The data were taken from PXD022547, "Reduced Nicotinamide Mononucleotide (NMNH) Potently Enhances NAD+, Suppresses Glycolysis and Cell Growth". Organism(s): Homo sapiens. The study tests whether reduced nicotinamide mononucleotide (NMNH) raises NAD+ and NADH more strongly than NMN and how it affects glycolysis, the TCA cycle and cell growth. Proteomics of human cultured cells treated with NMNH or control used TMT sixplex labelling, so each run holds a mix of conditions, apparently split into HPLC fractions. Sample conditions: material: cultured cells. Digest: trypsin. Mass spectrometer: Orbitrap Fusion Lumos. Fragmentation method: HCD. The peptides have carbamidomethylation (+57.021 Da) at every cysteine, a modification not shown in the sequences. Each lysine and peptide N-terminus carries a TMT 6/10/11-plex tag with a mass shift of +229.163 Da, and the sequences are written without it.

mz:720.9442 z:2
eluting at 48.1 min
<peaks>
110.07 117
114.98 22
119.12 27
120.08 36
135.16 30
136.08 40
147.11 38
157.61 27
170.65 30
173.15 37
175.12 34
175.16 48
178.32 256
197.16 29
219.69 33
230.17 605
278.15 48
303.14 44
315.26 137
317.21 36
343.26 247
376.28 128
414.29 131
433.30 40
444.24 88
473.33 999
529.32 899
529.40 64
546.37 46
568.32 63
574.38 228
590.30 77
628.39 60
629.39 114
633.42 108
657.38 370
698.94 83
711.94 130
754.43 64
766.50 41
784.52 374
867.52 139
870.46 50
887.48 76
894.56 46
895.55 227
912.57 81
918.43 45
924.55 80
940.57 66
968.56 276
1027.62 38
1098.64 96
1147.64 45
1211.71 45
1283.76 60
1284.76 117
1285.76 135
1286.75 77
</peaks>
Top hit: LADQPLTPK (very high)
Monoisotopic mass: 1439.8754 Da
Explained intensity: 69%
Bonds covered: 8 of 8
Fragment assignments: y2 at 473.33, b3 at 529.32, cleaved tag at 230.17, y5 at 784.52, b4 at 657.38, b7 at 968.56, b1 at 343.26, y3 at 574.38, y6-NH3 at 895.55, b6 at 867.52, a1 at 315.26, b2 at 414.29, precursor-H2O 2+ at 711.94, y1 at 376.28, a4 at 629.39, y8 at 1098.64, a7 at 940.57, b5 at 754.43, y6-H2O at 894.56, y5-H2O at 766.50